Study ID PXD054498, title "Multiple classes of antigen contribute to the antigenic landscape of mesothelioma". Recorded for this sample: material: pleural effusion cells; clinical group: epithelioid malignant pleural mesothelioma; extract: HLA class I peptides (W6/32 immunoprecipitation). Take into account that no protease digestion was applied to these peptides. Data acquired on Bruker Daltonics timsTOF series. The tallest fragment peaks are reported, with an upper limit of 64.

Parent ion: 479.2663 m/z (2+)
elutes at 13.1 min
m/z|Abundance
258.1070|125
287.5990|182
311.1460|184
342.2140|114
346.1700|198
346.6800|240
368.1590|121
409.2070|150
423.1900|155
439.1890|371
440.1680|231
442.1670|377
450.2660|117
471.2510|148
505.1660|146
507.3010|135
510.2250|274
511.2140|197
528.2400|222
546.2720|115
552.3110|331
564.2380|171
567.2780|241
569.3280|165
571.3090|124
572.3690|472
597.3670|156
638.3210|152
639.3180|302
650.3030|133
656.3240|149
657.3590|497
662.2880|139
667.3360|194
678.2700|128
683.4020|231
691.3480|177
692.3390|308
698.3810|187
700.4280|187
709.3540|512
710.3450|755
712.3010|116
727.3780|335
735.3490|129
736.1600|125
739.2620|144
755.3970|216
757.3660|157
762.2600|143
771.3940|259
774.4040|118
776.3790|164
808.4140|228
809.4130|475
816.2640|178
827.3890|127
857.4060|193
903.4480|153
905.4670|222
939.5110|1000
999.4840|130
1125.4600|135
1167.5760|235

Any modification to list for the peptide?
No, nothing to report.

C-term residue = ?
Leucine or isoleucine, i.e. L/I.

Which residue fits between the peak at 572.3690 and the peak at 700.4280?
Spacing 128.0590 -> glutamine (Q), residue mass 128.0586.

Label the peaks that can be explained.
y6+ at 572.3690; y7+ +Q at 700.4280; b2+ +QE at 258.1070; b5+ +QAA at 528.2400; b6+ +K at 656.3240; b7+ +A at 727.3780; y7-NH3+ at 683.4020; y7-NH3++ at 342.2140; b3-H2O+ at 368.1590; b4-H2O+ at 439.1890; b4-NH3+ at 440.1680; b5-H2O+ at 510.2250; b5-NH3+ at 511.2140; b6-H2O+ at 638.3210; b6-NH3+ at 639.3180; b7-H2O+ at 709.3540; b7-NH3+ at 710.3450; b8-H2O+ at 808.4140; b8-NH3+ at 809.4130

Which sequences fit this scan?
1. QEQAAKAVL, 0.99

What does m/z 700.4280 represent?
Ion y7+ is the peak at m/z 700.4280: the last 7 residues (QAAKAVL), charge 1+.